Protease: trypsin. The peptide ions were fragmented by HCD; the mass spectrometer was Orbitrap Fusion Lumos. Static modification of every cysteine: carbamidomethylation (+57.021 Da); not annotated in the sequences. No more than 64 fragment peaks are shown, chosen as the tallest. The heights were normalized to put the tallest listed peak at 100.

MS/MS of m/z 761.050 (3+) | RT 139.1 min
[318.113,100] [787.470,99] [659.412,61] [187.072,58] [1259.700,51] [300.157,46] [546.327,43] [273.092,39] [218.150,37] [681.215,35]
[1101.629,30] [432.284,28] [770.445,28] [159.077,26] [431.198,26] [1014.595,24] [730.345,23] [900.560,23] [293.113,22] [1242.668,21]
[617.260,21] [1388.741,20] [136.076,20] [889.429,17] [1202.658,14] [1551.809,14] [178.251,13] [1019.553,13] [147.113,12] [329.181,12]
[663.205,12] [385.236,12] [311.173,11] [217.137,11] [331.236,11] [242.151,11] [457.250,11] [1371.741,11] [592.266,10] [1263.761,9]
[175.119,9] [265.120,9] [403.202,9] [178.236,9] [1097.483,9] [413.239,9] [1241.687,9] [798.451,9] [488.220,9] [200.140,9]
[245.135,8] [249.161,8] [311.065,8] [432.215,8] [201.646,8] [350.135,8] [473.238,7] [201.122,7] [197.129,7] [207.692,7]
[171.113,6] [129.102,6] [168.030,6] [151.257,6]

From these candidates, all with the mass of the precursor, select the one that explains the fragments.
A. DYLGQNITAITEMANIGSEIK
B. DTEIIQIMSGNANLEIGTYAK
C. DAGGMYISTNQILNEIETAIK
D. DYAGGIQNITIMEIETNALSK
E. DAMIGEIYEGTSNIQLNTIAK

E: DAMIGEIYEGTSNIQLNTIAK. Totals of matched b and y ions: 1 for A, 2 for B, 4 for C, 2 for D and 19 for E.

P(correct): 99%
Labelled peaks: 129.10 is y1-H2O, 136.08 is Y immonium, 147.11 is y1, 159.08 is a2, 171.11 is internal IG, 187.07 is b2, 200.14 is y2-H2O, 201.12 is y2-NH3, 217.14 is internal MI-CO, 218.15 is y2, 242.15 is internal IQ, 245.14 is internal MI, 265.12 is internal YE-CO, 293.11 is internal YE, 300.16 is internal IGE, 311.17 is internal LNT-H2O, 318.11 is b3, 329.18 is internal LNT, 331.24 is y3, 350.14 is internal YEG, 385.24 is y7-H2O 2+, 403.20 is a4, 413.24 is internal IGEI, 431.20 is b4, 432.28 is y4, 488.22 is b5, 546.33 is y5, 617.26 is b6, 659.41 is y6, 730.35 is b7, 770.45 is y7-NH3, 787.47 is y7, 900.56 is y8, 1014.60 is y9, 1101.63 is y10, 1241.69 is y12-H2O, 1242.67 is y12-NH3, 1259.70 is y12, 1388.74 is y13, 1551.81 is y14